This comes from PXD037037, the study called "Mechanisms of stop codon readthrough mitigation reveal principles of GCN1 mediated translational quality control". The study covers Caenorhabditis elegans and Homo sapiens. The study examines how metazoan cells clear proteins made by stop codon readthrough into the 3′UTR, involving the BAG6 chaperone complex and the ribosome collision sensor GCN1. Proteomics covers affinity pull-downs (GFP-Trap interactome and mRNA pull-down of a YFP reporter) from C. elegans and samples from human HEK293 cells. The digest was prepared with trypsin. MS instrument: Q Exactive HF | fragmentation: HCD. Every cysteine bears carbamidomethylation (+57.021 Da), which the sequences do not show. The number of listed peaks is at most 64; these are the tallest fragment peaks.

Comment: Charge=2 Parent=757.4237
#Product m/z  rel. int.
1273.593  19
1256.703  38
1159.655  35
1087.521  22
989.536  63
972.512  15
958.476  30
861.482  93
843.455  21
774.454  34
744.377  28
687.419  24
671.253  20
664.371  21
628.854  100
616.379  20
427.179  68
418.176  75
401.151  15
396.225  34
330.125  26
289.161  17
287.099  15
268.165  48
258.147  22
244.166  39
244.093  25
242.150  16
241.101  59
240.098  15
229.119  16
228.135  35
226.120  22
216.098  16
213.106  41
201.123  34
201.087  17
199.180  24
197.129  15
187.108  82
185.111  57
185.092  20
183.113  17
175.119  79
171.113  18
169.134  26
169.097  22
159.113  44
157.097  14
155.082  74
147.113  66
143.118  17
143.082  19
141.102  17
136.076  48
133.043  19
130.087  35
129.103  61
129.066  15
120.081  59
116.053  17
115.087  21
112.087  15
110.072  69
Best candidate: SVAPGLQSSASAAVIR
How sure: 0.99
Modifications: none | Calculated mass: 1512.8260 Da | Share of listed intensity explained: 37% | Bond coverage: 9 of 15 | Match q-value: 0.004 | Taxon: Caenorhabditis elegans | Precursor neutral mass: 1512.833 Da | Termini: one end was not made by the enzyme
Annotated peaks:
* 112.087 = Imm-R-NH3
* 159.113 = a(2)
* 169.097 = b(2)-H2O
* 175.119 = y(1)
* 187.108 = b(2)
* 226.120 = int APG
* 242.150 = int AAV
* 258.147 = b(3)
* 268.165 = int VAP
* 396.225 = int PGLQ
* 616.379 = y(6)
* 628.854 = y(13)^2
* 664.371 = y(14)^2
* 687.419 = y(7)
* 774.454 = y(8)
* 861.482 = y(9)
* 972.512 = y(10)-NH3
* 989.536 = y(10)
* 1159.655 = y(12)
* 1256.703 = y(13)